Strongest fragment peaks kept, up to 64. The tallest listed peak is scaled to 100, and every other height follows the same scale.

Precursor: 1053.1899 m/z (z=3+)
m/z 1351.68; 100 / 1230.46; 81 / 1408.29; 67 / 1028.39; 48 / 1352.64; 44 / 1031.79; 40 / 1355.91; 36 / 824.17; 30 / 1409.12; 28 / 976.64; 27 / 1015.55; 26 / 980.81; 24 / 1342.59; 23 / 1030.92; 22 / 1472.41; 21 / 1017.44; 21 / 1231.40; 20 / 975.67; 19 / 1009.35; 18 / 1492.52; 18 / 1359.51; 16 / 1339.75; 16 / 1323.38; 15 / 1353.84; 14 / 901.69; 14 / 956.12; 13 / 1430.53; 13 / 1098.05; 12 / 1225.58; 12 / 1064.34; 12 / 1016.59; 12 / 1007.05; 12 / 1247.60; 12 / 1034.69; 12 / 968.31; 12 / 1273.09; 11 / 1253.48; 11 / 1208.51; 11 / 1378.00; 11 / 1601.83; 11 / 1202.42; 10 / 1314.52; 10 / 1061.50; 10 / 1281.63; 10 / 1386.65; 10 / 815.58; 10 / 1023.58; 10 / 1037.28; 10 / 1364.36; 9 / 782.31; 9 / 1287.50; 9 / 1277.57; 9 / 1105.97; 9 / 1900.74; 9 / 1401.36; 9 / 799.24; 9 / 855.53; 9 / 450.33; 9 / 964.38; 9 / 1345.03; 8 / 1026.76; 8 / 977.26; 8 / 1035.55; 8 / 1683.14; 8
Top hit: VNQIGSVTESLQAC[Carbamidomethyl]KLAQSN[Deamidated]GWGVMVSHR
P(correct): 30%
Not ruled out: VN[Deamidated]QIGSVTESLQAC[Carbamidomethyl]KLAQSNGWGVMVSHR, probability 20%; VNQ[Deamidated]IGSVTESLQAC[Carbamidomethyl]KLAQSNGWGVMVSHR, probability 5%; VNQIGSVTESIQAC[Carbamidomethyl]KLAQSN[Deamidated]GWGVMVSHR, probability 5%; other, probability 40%
Observed mass: 3156.548 Da
Fragment ions, assuming the first:
m/z 782.31: b8-NH3
m/z 799.24: b8 or b15-H2O(2+)
m/z 964.38: b18(2+)
m/z 1015.55: y18(2+) or b10
m/z 1028.39: y9
m/z 1230.46: y11
m/z 1231.40: y11 13C
m/z 1323.38: y24(2+)
m/z 1351.68: y25(2+)
m/z 1408.29: y26(2+)
m/z 1492.52: b28(2+)

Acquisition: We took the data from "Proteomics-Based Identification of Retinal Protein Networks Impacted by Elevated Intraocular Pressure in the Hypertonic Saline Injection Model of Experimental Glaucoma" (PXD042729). Sample: Rattus norvegicus. Retinal protein extraction, reduction, alkylation and trypsin digestion; nanoLC on a 15 cm EASY-Spray PepMap C18 column with a 2 h gradient; data-dependent CID MS/MS on an LTQ Orbitrap Velos Pro; two technical repeats per sample. Recorded for this sample: strain: Brown Norway; material: retina; health: ocular hypertension; treatment: hypertonic saline episcleral vein injection; time: 3 weeks after ocular hypertension. Cleavage enzyme: trypsin. Analysis was carried out on LTQ Orbitrap Velos. Fragment masses are of low resolution, good to about 0.5 m/z.